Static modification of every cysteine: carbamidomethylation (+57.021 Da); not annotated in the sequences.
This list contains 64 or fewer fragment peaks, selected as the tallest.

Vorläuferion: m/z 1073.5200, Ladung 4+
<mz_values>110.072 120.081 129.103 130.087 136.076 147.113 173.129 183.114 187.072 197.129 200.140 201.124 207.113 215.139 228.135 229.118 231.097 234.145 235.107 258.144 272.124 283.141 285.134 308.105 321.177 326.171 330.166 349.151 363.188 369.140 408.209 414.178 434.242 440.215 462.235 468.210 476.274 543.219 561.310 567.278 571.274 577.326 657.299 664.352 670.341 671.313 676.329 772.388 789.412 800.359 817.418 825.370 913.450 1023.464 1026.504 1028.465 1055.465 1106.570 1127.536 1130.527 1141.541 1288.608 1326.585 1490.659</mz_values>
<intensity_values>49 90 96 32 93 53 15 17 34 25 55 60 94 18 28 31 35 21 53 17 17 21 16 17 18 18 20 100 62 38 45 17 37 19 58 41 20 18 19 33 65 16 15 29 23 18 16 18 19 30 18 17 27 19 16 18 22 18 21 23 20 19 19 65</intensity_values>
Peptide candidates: {"SFNIVDIKPANMEELTEVITAAEFHPNSCNTFVYSSSK with an M+1 precursor": 0.85}
Modifications: only the fixed ones
Molecular formula: C189H289N47O63S2
Theoretical neutral mass: 4289.0297 Da
From protein: Serine/threonine-protein phosphatase 2A 55 kDa regulatory subunit B alpha isoform (PPP2R2A, P63151)
Position in protein: 211-248
Observed mass: 4290.051 Da (M+1 peak)
Order not fixed by the main ion series: S1-F2, V5-D6, K8-V18, I19-T20, A21-H25, P26-F32
Ions assigned: 147.11 (y1) | 234.15 (y2) | 321.18 (y3) | 408.21 (y4) | 571.27 (y5) | 670.34 (y6) | 1490.66 (y13) | 1023.46 (y18++) | 1130.53 (y20++) | 235.11 (b2) | 349.15 (b3) | 462.24 (b4) | 676.33 (b6) | 789.41 (b7) | 129.10 (y1-H2O) | 130.09 (y1-NH3) | 772.39 (b7-NH3) | 207.11 (a2) | 434.24 (a4) | 197.13 (int(LT-H2O)) | 200.14 (int(NI-CO)) | 201.12 (int(DI-CO)) | 215.14 (int(LT)) | 228.14 (int(NI)) | 229.12 (int(DI)) | 231.10 (int(TE)) | 272.12 (int(AAE)) | 283.14 (int(PAN)) | 285.13 (int(FH)) | 330.17 (int(TEV)) | 414.18 (int(EFH)) | 110.07 (immonium H) | 120.08 (immonium F) | 136.08 (immonium Y)
Likely interfering peptide: SDGVHTVETEVGDYMFCFDNTFSTISEK (3+, m/z 1072.46): 363.19 (y3) | 476.27 (y4) | 664.35 (y6) | 825.37 (b8) | 1055.47 (b10) | 1141.54 (y10) | 1288.61 (y11) | 1326.59 (b13)

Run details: Organism(s): Homo sapiens. Conditions of this sample: strain: HUVEC (primary human umbilical vein endothelial cells); material: endothelial cells; extract: cytoplasmic protein fraction; treatment: untreated control; method: Q Exactive, data-dependent acquisition, label-free. enzyme=trypsin. Fragmentation technique: HCD.